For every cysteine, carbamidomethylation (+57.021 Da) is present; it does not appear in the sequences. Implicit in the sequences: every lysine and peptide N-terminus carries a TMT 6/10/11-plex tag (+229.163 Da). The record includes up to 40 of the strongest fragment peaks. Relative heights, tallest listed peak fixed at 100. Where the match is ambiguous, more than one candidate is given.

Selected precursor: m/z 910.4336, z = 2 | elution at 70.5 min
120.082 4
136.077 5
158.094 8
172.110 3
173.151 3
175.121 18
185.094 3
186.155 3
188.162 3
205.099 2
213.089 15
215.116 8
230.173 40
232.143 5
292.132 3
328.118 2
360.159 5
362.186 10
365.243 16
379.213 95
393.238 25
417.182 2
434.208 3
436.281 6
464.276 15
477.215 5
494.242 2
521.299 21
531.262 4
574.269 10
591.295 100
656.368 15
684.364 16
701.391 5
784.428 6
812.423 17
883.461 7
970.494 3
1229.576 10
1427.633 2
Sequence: YAGYQASGSDPDFGR, 99%
Elemental formula: C77[13C]4H115N20[15N]O27; Calculated mass: 1818.8376 Da; Source protein: Urocanate reductase (Dhaf_4309, B8FUP4); Species: Desulfitobacterium hafniense; Measured neutral mass: 1818.853 Da
Peaks accounted for:
ion	m/z
y5+	591.295
y3+	379.213
intact tag	230.173
b1+	393.238
b3+	521.299
y1+	175.121
b5+	812.423
b4+	684.364
a1+	365.243
DP internal	213.089
b2+	464.276
a4+	656.368
b10+	1229.576
y3-NH3+	362.186
y5-NH3+	574.269
y1-NH3+	158.094
y2-NH3+	215.116
b6+	883.461
a2+	436.281
a5+	784.428
PDF internal	360.159
y4-NH3+	477.215
Y immonium	136.077
y2+	232.143
F immonium	120.082
b7+	970.494
YQ internal	292.132
DP-CO internal	185.094
DPD internal	328.118
y14+	1427.633
y8-NH3++	417.182
y4+	494.242
FG internal	205.099

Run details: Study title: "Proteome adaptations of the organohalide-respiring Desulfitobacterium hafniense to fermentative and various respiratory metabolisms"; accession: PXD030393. Sample origin: Desulfitobacterium hafniense DCB-2. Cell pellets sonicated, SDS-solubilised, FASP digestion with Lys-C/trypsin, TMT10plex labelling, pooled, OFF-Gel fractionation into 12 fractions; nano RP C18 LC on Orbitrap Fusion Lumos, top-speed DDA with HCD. Conditions of this sample: strain: DCB-2; material: cells; extract: OFF-Gel peptide fraction; fraction: 01. Peptides were generated by digestion with trypsin. For these measurements the instrument was Orbitrap Fusion Lumos and fragmentation was done by HCD.